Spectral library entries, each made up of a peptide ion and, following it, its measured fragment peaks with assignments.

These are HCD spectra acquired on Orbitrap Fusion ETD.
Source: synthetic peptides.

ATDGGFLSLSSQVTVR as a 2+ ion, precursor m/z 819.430
120.081  10 <immonium F>;
145.097  4 <a2+>;
155.081  4 <b2-H2O+>;
173.092  5 <b2+>;
175.119  11 <y1+>;
230.076  7 <int. DGG>;
262.118  8 <int. GGF>;
270.108  5 <b3-H2O+>;
274.187  5 <y2+>;
275.140  3;
349.150  6;
375.239  11 <y3+>;
377.144  7 <int. DGGF>;
384.151  6 <b5-H2O+>;
402.159  5 <b5+>;
460.181  5;
470.221  3;
474.303  6 <y4+>;
503.225  5;
504.206  5;
521.235  9 <a6+>;
531.218  15 <b6-H2O+>;
549.228  7 <b6+>;
573.266  3;
584.264  3;
602.366  5 <y5+>;
634.320  4;
644.303  8 <b7-H2O+>;
689.393  19 <y6+>;
731.336  5 <b8-H2O+>;
776.425  55 <y7+>;
787.461  3;
889.509  36 <y8+>;
958.528  4 <y9-H2O+>;
976.541  100 <y9+>;
1089.625  48 <y10+>;
1236.694  10 <y11+>;
1293.716  6 <y12+>;
1350.740  6 <y13+>;
1466.754  4
Conf.: 99%

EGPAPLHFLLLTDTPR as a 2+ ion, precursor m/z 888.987
110.071  5 <immonium H>;
175.118  4 <y1+>;
243.137  4;
255.145  5 <y2-NH3+>;
266.113  10 <b3-H2O+>;
272.172  5 <y2+>;
284.124  9 <b3+>;
309.154  4;
327.166  7 <a4+>;
329.192  4;
337.150  7 <b4-H2O+>;
348.203  5 <int. PLH>;
355.160  4 <b4+>;
373.219  28 <y3+>;
434.201  5 <b5-H2O+>;
466.214  5;
583.355  10;
589.292  9 <y5+>;
606.840  18 <y10++>;
613.281  4;
652.315  7;
658.398  5;
684.343  8 <b7-H2O+>;
701.324  5;
702.346  33;
711.909  33 <y12++>;
795.953  11 <y14++>;
815.461  17 <y7+>;
824.465  18 <y15++>;
825.523  6;
849.433  5 <b8+>;
879.980  100 <prec-H2O++>;
928.544  25 <y8+>;
962.519  4 <b9+>;
1057.580  4 <b10-H2O+>;
1075.613  40;
1212.669  25 <y10+>;
1325.762  5 <y11+>;
1404.759  5 <b13+>;
1422.809  26 <y12+>
Conf.: 99%